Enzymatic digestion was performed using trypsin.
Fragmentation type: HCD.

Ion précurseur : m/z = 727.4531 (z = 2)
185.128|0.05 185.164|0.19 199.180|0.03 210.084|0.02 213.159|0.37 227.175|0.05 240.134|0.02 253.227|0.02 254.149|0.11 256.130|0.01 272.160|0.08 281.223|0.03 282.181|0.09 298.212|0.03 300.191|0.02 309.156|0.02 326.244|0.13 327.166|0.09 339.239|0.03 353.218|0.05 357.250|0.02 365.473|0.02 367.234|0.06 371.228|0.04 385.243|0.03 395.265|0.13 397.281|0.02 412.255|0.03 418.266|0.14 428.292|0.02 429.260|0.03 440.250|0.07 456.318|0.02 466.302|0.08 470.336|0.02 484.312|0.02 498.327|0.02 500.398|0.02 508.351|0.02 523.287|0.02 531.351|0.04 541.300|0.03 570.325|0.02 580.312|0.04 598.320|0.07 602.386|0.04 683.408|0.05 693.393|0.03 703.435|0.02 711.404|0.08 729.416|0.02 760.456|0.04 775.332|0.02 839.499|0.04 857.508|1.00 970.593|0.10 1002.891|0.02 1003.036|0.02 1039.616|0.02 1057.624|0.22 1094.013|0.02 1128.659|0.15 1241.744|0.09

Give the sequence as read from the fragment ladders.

The neutral mass calculated from the precursor m/z 727.4531 and charge 2+ is 1452.892 Da.

Starting from water plus a proton (19.018), the y series reads from the C-terminus:
y 418.266: +399.248 = a gap of unknown composition
y 531.351: +113.085 = L/I
y 602.386: +71.035 = A
y 703.435: +101.049 = T
y 760.456: +57.021 = G
y 857.508: +97.052 = P
y 970.593: +113.085 = L/I
y 1057.624: +87.031 = S
y 1128.659: +71.035 = A
y 1241.744: +113.085 = L/I
Intact peptide (MH+) less the final y ion: 212.15 = a gap that could be L/I + V

The b series is read from the N-terminus and starts from a proton (1.007):
b2 213.159: +212.152 = a gap that could be L/I + V
b3 326.244: +113.085 = L/I
b4 397.281: +71.037 = A
b5 484.312: +87.031 = S

Sequence with mass gaps: {212.152}LASLPGTAL{399.248}. L is written for L/I.

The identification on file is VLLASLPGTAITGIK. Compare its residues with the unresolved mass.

VL weighs 212.152, for the gap of 212.152.
TGIK weighs 399.248, for the gap of 399.248.
Whole peptide: calculated 1452.892 Da, measured 1452.892.

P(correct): 0.99
Peak labels: 185.13 (internal LA) | 185.16 (a2) | 199.18 (internal LL-CO) | 213.16 (b2) | 227.18 (internal LL) | 254.15 (internal LAS-H2O) | 256.13 (internal PGT) | 272.16 (internal LAS) | 298.21 (internal LLA) | 300.19 (y3-NH3) | 326.24 (b3) | 327.17 (internal PGTA) | 385.24 (internal LLAS) | 397.28 (b4) | 418.27 (y4) | 429.26 (y9++) | 440.25 (internal PGTAI) | 456.32 (a5) | 466.30 (b5-H2O) | 484.31 (b5) | 531.35 (y5) | 541.30 (internal PGTAIT) | 602.39 (y6) | 703.44 (y7) | 760.46 (y8) | 839.50 (y9-H2O) | 857.51 (y9) | 970.59 (y10) | 1039.62 (y11-H2O) | 1057.62 (y11) | 1128.66 (y12) | 1241.74 (y13)